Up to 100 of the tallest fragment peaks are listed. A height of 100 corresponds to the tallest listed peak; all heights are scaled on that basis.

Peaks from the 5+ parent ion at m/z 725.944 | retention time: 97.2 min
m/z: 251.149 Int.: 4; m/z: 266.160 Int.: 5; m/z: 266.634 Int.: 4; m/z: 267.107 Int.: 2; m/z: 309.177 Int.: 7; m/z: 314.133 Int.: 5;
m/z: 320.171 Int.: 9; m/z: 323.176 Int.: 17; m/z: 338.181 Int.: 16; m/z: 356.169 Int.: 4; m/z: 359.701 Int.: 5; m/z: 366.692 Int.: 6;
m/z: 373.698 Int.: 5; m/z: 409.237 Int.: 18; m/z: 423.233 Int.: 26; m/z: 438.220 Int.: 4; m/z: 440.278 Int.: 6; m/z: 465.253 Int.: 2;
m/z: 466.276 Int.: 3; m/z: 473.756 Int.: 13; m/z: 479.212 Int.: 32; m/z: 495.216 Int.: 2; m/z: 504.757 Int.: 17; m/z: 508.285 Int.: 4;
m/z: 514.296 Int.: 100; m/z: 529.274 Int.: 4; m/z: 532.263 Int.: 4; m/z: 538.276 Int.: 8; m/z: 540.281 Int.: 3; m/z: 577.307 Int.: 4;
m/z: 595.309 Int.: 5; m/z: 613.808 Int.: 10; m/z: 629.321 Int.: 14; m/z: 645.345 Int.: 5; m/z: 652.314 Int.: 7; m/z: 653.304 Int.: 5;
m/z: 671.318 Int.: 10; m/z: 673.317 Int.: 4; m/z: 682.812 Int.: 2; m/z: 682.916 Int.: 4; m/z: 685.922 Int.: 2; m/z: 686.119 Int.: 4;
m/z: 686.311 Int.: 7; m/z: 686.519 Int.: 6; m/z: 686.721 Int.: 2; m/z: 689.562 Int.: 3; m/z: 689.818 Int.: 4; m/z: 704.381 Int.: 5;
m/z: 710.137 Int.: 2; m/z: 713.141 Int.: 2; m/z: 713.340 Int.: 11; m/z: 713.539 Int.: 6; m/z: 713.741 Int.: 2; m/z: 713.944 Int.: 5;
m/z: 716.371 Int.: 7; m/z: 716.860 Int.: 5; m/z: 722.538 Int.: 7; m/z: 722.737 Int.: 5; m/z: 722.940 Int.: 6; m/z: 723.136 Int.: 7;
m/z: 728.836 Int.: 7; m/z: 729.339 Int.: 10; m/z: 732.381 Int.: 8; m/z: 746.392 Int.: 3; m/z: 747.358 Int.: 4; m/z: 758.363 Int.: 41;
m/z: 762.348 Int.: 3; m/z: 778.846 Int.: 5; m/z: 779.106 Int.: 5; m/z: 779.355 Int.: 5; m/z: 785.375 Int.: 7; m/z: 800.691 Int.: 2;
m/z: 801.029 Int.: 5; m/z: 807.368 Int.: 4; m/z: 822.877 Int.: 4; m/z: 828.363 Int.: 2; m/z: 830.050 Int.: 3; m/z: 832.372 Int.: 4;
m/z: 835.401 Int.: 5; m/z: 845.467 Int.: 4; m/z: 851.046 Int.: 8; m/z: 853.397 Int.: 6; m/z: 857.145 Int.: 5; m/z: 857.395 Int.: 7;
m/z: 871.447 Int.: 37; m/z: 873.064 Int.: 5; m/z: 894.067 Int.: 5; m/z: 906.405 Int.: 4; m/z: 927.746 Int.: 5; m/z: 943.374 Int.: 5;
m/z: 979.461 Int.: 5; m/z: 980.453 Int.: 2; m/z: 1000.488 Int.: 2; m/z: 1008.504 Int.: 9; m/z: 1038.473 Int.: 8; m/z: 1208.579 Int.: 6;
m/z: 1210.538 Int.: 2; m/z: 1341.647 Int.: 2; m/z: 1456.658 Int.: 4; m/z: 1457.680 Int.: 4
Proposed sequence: SLHKEHLTEGGNM(ox)AFHNHLN(deam)DFAHIEDPLER
Conf.: 98%
Competing matches: none
Modifications: oxidation on M13 and deamidation on N20; Formula: C157H233N47O51S; Share of listed intensity explained: 65%; Backbone bonds with an ion: 19 of 30; From protein: Inorganic phosphate transporter PHO84 (PHO84, P25297); Position in protein: 15-45; Measured neutral mass: 3624.684 Da; Order taken from the database: S1-H3, G10-N12, M13-F15, H16-H18, P28-R31
Explained peaks: 514.296 is y4, 629.321 is y5, 758.363 is y6, 871.447 is y7, 1008.504 is y8, 504.757 is y8(2+), 540.281 is y9(2+), 613.808 is y10(2+), 1341.647 is y11, 671.318 is y11(2+), 1456.658 is y12, 728.836 is y12(2+), 785.375 is y13(2+), 979.461 is y16(2+), 653.304 is y16(3+), 851.046 is y22(3+), 894.067 is y23(3+), 927.746 is y24(3+), 338.181 is b3, 466.276 is b4, 595.309 is b5, 732.381 is b6, 366.692 is b6(2+), 845.467 is b7, 423.233 is b7(2+), 473.756 is b8(2+), 538.276 is b9(2+), 652.314 is b12(2+), 686.311 is b18(3+), 762.348 is b20(3+), 800.691 is b21(3+), 1208.579 is y10-18, 1210.538 is y20-17(2+), 320.171 is b3-18, 577.307 is b5-18, 529.274 is b9-18(2+), 704.381 is a6, 713.141 is precursor-64(5+), 722.538 is precursor-17(5+), 251.149 is internal-LH, 266.160 is internal-HK, 267.107 is internal-EH, 356.169 is internal-AFH, 495.216 is internal-HIED, 508.285 is internal-LHKE, 532.263 is internal-HKEH, 722.737 is precursor-17(5+) 13C, 722.940 is precursor-17(5+) 13C2, 723.136 is precursor-17(5+) 13C3, 729.339 is y12(2+) 13C, 801.029 is b21(3+) 13C

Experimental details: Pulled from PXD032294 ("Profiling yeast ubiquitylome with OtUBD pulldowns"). Sample from Saccharomyces cerevisiae. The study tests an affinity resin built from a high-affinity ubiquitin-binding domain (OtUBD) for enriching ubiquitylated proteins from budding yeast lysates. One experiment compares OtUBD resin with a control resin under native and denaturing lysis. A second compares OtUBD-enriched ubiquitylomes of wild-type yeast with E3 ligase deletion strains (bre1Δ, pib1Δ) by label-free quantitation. Sample conditions: material: whole cell lysate, affinity pulldown eluate; medium: YPD; time: mid-exponential phase. The peptides result from digestion with trypsin. Recorded on Q Exactive.